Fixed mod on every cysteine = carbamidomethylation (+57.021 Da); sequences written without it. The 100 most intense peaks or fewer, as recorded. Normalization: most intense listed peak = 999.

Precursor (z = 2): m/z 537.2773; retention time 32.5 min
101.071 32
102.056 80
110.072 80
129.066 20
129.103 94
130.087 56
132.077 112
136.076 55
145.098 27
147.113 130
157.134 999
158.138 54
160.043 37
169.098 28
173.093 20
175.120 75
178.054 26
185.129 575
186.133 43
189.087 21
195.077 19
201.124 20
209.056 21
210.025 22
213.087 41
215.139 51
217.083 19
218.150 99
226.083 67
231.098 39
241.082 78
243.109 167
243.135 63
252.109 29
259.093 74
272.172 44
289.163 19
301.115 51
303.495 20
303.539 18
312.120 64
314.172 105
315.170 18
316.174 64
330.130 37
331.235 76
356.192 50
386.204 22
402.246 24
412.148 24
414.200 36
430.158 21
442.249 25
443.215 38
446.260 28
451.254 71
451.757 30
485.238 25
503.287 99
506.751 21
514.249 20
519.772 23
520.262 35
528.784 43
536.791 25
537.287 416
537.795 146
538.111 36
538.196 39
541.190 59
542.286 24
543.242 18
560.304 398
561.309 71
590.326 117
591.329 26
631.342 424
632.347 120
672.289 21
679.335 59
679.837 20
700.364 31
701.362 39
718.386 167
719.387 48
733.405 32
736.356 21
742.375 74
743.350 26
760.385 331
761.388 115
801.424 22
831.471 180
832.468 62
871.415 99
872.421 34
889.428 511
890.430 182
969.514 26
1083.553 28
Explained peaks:
  147.113 y1 +K
  218.150 y2 +A
  331.235 y3 +I
  446.260 y4 +D
  503.287 y5 +G
  560.304 y6 +G
  631.342 y7 +A
  316.174 y7 2+
  760.385 y8 +E
  889.428 y9 +E
  185.129 b2 +AL
  314.172 b3 +E
  443.215 b4 +E
  514.249 b5 +A
  129.103 y1-H2O
  130.087 y1-NH3
  201.124 y2-NH3
  742.375 y8-H2O
  871.415 y9-H2O
  157.134 a2
  101.071 internal AG-CO
  129.066 internal AG
  215.139 internal LE-CO
  231.098 internal EE-CO
  241.082 internal EE-H2O
  243.135 internal LE
  259.093 internal EE
  301.115 internal AGGD
  312.120 internal EEA-H2O
  330.130 internal EEA
  102.056 immonium E
  158.138 a2 13C
  186.133 b2 13C
  561.309 y6 13C
  632.347 y7 13C
  761.388 y8 13C
  872.421 y9-H2O 13C
  890.430 y9 13C
Suggested sequence: ALEEAGGDIAK
Reliability: 99%
Modifications: none; Error: -0.0 ppm; Matched intensity: 64%; Protein: Elongation factor Ts (tsf, A0ABT6TH80); Location: 25-35; Order not fixed by the main ion series: A1-L2

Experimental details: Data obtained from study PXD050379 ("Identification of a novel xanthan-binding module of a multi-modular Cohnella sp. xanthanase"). The sample was taken from Cohnella sp. Conditions of this sample: strain: 56 VKM B-36720; genome: JAZDQE000000000; material: culture supernatant (secretome); extract: in-gel tryptic digest. Enzyme used for proteolysis: trypsin. Peptides were fragmented with HCD and the spectra were recorded on Q Exactive HF.